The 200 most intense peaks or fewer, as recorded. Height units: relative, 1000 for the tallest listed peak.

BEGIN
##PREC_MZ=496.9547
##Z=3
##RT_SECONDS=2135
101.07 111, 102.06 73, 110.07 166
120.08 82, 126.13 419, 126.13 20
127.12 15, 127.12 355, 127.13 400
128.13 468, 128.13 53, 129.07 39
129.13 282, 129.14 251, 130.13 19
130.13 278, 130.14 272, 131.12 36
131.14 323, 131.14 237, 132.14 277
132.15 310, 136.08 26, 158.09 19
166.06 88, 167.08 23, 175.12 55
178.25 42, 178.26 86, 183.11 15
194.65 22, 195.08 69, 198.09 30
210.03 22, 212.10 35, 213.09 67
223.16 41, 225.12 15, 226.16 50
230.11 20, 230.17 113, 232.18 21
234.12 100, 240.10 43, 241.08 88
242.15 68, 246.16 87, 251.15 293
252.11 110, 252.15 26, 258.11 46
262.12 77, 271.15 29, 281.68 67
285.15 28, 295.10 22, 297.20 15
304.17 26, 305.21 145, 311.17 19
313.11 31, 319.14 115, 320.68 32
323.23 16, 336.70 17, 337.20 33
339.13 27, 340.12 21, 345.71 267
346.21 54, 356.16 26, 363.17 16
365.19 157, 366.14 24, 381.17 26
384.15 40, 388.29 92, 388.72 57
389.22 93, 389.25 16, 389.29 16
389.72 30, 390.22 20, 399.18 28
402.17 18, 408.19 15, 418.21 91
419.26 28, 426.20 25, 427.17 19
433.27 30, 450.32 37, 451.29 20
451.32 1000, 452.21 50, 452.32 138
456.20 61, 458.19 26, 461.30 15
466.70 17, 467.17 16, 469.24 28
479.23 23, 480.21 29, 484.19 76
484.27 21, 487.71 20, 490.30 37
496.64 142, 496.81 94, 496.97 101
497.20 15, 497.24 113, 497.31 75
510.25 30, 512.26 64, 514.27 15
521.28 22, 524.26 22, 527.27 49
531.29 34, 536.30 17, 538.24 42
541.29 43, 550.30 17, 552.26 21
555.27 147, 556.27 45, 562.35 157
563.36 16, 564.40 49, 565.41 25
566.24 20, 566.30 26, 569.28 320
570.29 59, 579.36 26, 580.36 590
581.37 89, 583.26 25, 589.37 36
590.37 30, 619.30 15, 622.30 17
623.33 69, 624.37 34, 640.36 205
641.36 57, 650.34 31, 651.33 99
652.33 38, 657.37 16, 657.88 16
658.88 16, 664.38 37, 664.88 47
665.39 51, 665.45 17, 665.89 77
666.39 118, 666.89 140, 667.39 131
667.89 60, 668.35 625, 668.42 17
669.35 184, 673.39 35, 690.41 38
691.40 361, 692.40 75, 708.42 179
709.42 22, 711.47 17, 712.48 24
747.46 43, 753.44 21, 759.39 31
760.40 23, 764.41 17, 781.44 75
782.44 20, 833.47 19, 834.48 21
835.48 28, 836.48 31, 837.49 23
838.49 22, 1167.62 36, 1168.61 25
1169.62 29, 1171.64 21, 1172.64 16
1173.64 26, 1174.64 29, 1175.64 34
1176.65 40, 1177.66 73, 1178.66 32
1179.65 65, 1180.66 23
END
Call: IHNFGVIQEK(tmtpro) [99%]
PTMs: a TMTpro tag on K10; Elemental formula: C62[13C]7H110N16[15N]2O18; Mass error: +0.1 ppm; Matched intensity: 68%; Cleavages seen: 8 of 9; Source protein: Very long-chain specific acyl-CoA dehydrogenase, mitochondrial (Acadvl, P50544); Protein's organism: Mus musculus; Order not shown by the fragments: I1-H2
Interpreted peaks: y1 at 451.32; y1++ at 226.16; y2 at 580.36; y3 at 708.42; b2 at 251.15; b3 at 365.19; b4 at 512.26; b5 at 569.28; b5++ at 285.15; b6 at 668.35; b7 at 781.44; y2-H2O at 562.35; y2-H2O++ at 281.68; y3-H2O at 690.41; y3-NH3 at 691.40; y3-H2O++ at 345.71; b5-NH3 at 552.26; b6-H2O at 650.34; b6-NH3 at 651.33; b7-NH3 at 764.41; a2 at 223.16; a3 at 337.20; a4 at 484.27; a5 at 541.29; a6 at 640.36; a7 at 753.44; internal QE-CO at 230.11; internal NF-CO at 234.12; internal QE-H2O at 240.10; internal IQ at 242.15; internal HN at 252.11; internal QE at 258.11; internal NF at 262.12; internal FGV at 304.17; internal NFG at 319.14; internal HNF at 399.18; internal NFGV at 418.21; internal HNFG at 456.20; immonium Q at 101.07; immonium E at 102.06; immonium H at 110.07; immonium F at 120.08; whole tag at 305.21; reporter ion at 126.13; reporter ion at 126.13; reporter ion at 127.12; reporter ion at 127.12; reporter ion at 127.13; reporter ion at 128.13; reporter ion at 128.13; reporter ion at 129.13; reporter ion at 129.14; reporter ion at 130.13; reporter ion at 130.13; reporter ion at 130.14; reporter ion at 131.14; reporter ion at 131.14; reporter ion at 132.14; reporter ion at 132.15; b2 iso1 at 252.15; y3-H2O++ iso1 at 346.21; y1 iso1 at 452.32; y2-H2O iso1 at 563.36; b5 iso1 at 570.29; y2 iso1 at 581.37; a6 iso1 at 641.36; b6-NH3 iso1 at 652.33; b6 iso1 at 669.35; y3-NH3 iso1 at 692.40; y3 iso1 at 709.42; b7 iso1 at 782.44

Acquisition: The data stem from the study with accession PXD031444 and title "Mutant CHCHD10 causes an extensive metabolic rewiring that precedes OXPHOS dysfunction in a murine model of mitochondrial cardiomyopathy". Species: Mus musculus. Experimental condition: material: heart. Cleaved with trypsin. Spectra from Orbitrap Fusion Lumos, fragmentation method HCD.